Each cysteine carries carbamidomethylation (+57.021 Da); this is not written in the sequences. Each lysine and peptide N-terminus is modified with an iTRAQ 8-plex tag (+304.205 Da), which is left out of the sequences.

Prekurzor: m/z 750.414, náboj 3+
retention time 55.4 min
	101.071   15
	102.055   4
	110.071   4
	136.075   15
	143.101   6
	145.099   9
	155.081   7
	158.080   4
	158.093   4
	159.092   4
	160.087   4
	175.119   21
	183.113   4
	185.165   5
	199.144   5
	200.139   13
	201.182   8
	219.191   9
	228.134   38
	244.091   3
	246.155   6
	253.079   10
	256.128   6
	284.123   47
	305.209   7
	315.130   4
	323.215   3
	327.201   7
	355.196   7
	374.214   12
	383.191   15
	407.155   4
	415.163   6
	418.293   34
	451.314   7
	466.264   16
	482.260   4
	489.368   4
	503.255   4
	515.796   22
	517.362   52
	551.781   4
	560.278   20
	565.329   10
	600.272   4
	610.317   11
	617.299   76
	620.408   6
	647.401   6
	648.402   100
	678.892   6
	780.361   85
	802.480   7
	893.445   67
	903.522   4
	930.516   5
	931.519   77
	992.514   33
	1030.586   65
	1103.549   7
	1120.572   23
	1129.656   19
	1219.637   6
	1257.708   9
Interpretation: LVMPGEVVQVLYGGEQAR 0.99
Modified residues: only the fixed ones
Calculated mass: 2248.2192 Da
Matched intensity: 85%
Protein match: ubiquitinyl hydrolase 1 (C7M84_015160, A0A3R7PCN4)
Order not shown by the fragments: P4-G5
Assignments:
	101.071   15 Q immonium
	102.055   4 E immonium
	110.071   4 n/a
	136.075   15 Y immonium
	143.101   6 n/a
	145.099   9 n/a
	155.081   7 int. PG
	158.080   4 n/a
	158.093   4 y1-NH3
	159.092   4 n/a
	160.087   4 n/a
	175.119   21 y1
	183.113   4 n/a
	185.165   5 n/a
	199.144   5 int. VV
	200.139   13 int. VQ-CO
	201.182   8 n/a
	219.191   9 n/a
	228.134   38 int. VQ
	244.091   3 int. GGE
	246.155   6 y2
	253.079   10 n/a
	256.128   6 n/a
	284.123   47 int. PGE
	305.209   7 n/a
	315.130   4 int. GEQ
	323.215   3 n/a
	327.201   7 int. VVQ
	355.196   7 n/a
	374.214   12 y3
	383.191   15 int. PGEV
	407.155   4 int. YGGE
	415.163   6 int. MPGE
	418.293   34 b1
	451.314   7 n/a
	466.264   16 n/a
	482.260   4 int. PGEVV
	489.368   4 a2
	503.255   4 y4
	515.796   22 n/a
	517.362   52 b2
	551.781   4 y10-H2O++
	560.278   20 y5
	565.329   10 n/a
	600.272   4 y6-NH3
	610.317   11 y11++
	617.299   76 y6
	620.408   6 a3
	647.401   6 n/a
	648.402   100 b3
	678.892   6 n/a
	780.361   85 y7
	802.480   7 b5
	893.445   67 y8
	903.522   4 a6
	930.516   5 n/a
	931.519   77 b6
	992.514   33 y9
	1030.586   65 b7
	1103.549   7 y10-NH3
	1120.572   23 y10
	1129.656   19 b8
	1219.637   6 y11
	1257.708   9 b9

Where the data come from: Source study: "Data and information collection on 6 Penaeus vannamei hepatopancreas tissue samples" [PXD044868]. Taxon: Penaeus vannamei. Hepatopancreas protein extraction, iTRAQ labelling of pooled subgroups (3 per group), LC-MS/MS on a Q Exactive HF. Experimental condition: material: hepatopancreas; treatment: white spot syndrome virus infection; time: 12 h post infection. Enzyme used for proteolysis: trypsin. Run on Q Exactive HF.